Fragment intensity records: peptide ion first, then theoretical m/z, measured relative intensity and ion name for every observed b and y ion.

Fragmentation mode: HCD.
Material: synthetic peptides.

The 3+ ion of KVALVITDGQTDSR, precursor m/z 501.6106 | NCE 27
175.119 6 y1
228.171 2 b2
239.616 4 y4²⁺
262.151 22 y2
299.208 2 b3
303.646 1 y5²⁺
312.726 2 b6²⁺
363.250 3 b7²⁺
377.178 18 y3
412.292 11 b4
440.194 8 y8²⁺
449.274 2 b9²⁺
478.226 58 y4
496.736 1 y9²⁺
511.360 100 b5
606.284 15 y5
624.444 55 b6
663.306 45 y6
725.492 7 b7
778.333 41 y7
840.519 9 b8
879.380 33 y8
897.540 1 b9
1025.599 2 b10

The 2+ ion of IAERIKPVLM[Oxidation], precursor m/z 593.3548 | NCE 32
166.053 78 y1
185.128 15 b2
279.137 76 y2
314.171 2 b3
356.229 3 b6²⁺
378.206 3 y3
404.756 16 b7²⁺
436.773 4 y7²⁺
454.290 27 b8²⁺
470.272 19 b4
475.258 38 y4
510.832 39 b9²⁺
583.356 14 b5
603.353 4 y5
711.451 100 b6
716.438 3 y6
808.504 8 b7
872.539 1 y7
907.572 92 b8
1001.581 3 y8
1020.656 29 b9
1072.618 4 y9

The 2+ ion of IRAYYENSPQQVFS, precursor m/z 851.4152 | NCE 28
253.118 40 y2
270.192 8 b2
341.230 4 b3
352.187 5 y3
455.725 1 b7²⁺
480.245 6 y4
499.241 6 b8²⁺
504.293 15 b4
547.767 8 b9²⁺
608.304 3 y5
611.796 28 b10²⁺
675.826 100 b11²⁺
705.357 14 y6
725.360 68 b12²⁺
792.389 4 y7
796.399 19 b6
798.894 8 b13²⁺
910.442 29 b7
997.474 89 b8
1094.526 1 b9
1222.585 37 b10
1350.644 35 b11
1449.712 25 b12

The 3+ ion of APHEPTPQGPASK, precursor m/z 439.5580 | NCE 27
147.113 8 y1
169.097 3 b2
201.621 7 y4²⁺
230.132 5 y5²⁺
234.145 8 y2
317.153 13 b6²⁺
342.687 100 y7²⁺
365.680 6 b7²⁺
402.235 21 y4
435.199 19 b4
458.220 5 b9²⁺
459.256 71 y5
532.251 5 b5
587.315 23 y6
633.299 40 b6
684.367 64 y7

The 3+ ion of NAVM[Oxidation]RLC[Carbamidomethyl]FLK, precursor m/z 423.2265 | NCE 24
147.113 21 y1
186.087 15 b2
204.136 1 y3²⁺
260.197 9 y2
284.152 1 y4²⁺
285.156 4 b3
340.694 1 y5²⁺
407.265 6 y3
418.744 10 y6²⁺
431.207 1 b7²⁺
492.262 68 y7²⁺
541.796 100 y8²⁺
561.283 1 b9²⁺
567.296 7 y4
577.315 48 y9²⁺
680.380 3 y5

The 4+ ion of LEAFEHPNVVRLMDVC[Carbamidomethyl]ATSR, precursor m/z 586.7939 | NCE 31
175.119 7 y1
243.134 25 b2
297.637 1 y5²⁺
314.171 2 b3
363.199 1 y3
434.236 4 y4
539.945 6 y14³⁺
585.631 18 y15³⁺
594.266 4 y5
604.797 4 y10²⁺
628.645 4 y16³⁺
654.332 4 y11²⁺
677.668 14 y17³⁺
693.335 9 y6
701.347 82 y18³⁺
703.866 4 y12²⁺
744.361 29 y19³⁺
760.887 10 y13²⁺
808.362 3 y7
809.414 100 y14²⁺
877.943 15 y15²⁺
942.464 10 y16²⁺
1015.999 1 y17²⁺

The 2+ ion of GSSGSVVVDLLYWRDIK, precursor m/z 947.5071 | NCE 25
147.113 25 y1
260.197 100 y2
375.224 8 y3
475.215 23 b6
531.325 22 y4
574.283 26 b7
673.352 9 b8
710.403 17 y11²⁺
717.404 34 y5
759.938 8 y12²⁺
788.378 60 b9
817.912 29 b15²⁺
831.964 16 y14²⁺
874.454 20 b16²⁺
875.480 35 y15²⁺
880.468 70 y6
993.552 29 y7
1014.547 23 b11
1106.636 92 y8
1221.663 48 y9
1320.731 51 y10
1419.799 45 y11
1519.790 8 b14
1634.817 38 b15

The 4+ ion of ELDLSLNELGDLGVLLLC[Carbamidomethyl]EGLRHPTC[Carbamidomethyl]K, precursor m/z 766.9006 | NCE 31
147.113 16 y1
243.134 24 b2
358.161 21 b3
471.245 8 b4
505.244 12 y4
532.950 7 y13³⁺
558.277 6 b5
629.295 7 y10²⁺
642.303 8 y5
671.361 5 b6
685.837 27 y11²⁺
717.719 7 y19³⁺
742.379 39 y12²⁺
785.404 11 b7
798.921 57 y13²⁺
848.455 25 y14²⁺
876.966 89 y15²⁺
886.470 11 b24³⁺
933.508 20 y16²⁺
991.022 14 y17²⁺
1019.532 100 y18²⁺
1076.074 26 y19²⁺
1140.596 13 y20²⁺
1199.579 7 b11

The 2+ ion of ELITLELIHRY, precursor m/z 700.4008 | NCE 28
182.081 15 y1
243.134 65 b2
338.182 24 y2
356.218 16 b3
457.266 24 b4
472.272 7 y7²⁺
475.241 40 y3
522.795 34 y8²⁺
570.350 12 b5
579.338 52 y9²⁺
588.325 36 y4
609.864 32 b10²⁺
635.880 9 y10²⁺
699.392 17 b6
701.409 38 y5
812.476 11 b7
830.452 71 y6
943.536 42 y7
1044.584 100 y8
1062.619 7 b9
1157.668 29 y9